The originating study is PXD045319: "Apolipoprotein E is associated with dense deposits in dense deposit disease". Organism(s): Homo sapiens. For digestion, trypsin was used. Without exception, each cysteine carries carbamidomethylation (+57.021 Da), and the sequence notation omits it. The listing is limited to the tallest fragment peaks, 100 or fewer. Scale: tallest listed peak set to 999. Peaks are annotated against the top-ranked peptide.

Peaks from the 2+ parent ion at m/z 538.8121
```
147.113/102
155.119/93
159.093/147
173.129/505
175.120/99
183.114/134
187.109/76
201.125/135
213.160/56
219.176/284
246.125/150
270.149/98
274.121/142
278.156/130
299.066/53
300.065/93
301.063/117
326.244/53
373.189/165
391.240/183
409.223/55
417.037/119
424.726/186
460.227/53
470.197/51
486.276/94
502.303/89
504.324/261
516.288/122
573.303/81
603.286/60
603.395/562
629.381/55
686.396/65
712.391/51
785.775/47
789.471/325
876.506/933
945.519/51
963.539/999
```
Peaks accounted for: 963.539 y(8), 876.506 y(7), 603.395 y(5), 173.129 a(2), 789.471 y(6), 504.324 y(4), 391.240 y(3), 373.189 SWV internal, 246.125 SW-CO internal, 159.093 W immonium, 274.121 SW internal, 201.125 b(2), 183.114 b(2)-H2O, 278.156 y(2), 147.113 y(1), 270.149 b(3)-H2O, 486.276 SWVL internal, 573.303 b(5), 686.396 b(6), 213.160 VL internal, 326.244 VLL internal, 945.519 y(8)-H2O
Hits:
1. LSSWVLLMK (0.99)
Mods: none
Elemental formula: C51H85N11O12S
Calculated mass: 1075.6100 Da
Precursor error: -0.3 ppm
Intensity explained: 76%
Cleavages seen: 8 of 8
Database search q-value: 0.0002
From protein: Alpha-1-antitrypsin (SERPINA1, P01009)
Protein positions: 259-267
Taxon: Homo sapiens